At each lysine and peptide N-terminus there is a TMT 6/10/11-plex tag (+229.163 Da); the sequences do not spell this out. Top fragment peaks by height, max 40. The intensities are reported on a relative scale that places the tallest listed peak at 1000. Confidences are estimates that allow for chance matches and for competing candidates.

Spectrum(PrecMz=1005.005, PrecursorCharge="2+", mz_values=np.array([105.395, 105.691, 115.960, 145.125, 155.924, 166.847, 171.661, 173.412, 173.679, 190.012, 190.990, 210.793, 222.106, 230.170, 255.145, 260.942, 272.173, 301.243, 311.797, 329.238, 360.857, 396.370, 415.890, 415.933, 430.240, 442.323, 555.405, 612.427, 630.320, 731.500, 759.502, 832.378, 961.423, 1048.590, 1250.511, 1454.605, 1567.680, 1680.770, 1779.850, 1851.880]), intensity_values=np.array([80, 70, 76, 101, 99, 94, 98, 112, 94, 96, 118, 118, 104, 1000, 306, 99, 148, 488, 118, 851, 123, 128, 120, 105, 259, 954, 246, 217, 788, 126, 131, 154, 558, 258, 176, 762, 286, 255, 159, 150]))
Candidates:
1. VLLGFSSDESDAEASPR (confident, 99%)
Modifications: only the fixed ones; Calculated mass: 2007.9952 Da; Matched intensity: 78%; Bond coverage: 10 of 16; Precursor neutral mass: 2007.995 Da; Residues the ladder does not order: S6-D8, S10-D11, A12-E13, A14-S15, P16-R17
Peak labels: 272.173: y2 +PR, 430.240: y4 +AS, 630.320: y6 +AE, 832.378: y8 +SD, 961.423: y9 +E, 1250.511: y12 +SSD, 1454.605: y14 +GF, 1567.680: y15 +L, 1680.770: y16 +L, 329.238: b1 +V, 442.323: b2 +L, 555.405: b3 +L, 612.427: b4 +G, 759.502: b5 +F, 1048.590: b8 +SSD, 255.145: y2-17, 301.243: a1, 731.500: a5, 230.170: cleaved tag

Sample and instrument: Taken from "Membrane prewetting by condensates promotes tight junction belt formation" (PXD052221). Material from Canis lupus familiaris was analysed. Experimental condition: strain: MDCK-II. Digestion was done with trypsin. Spectra were acquired on Orbitrap Fusion Lumos.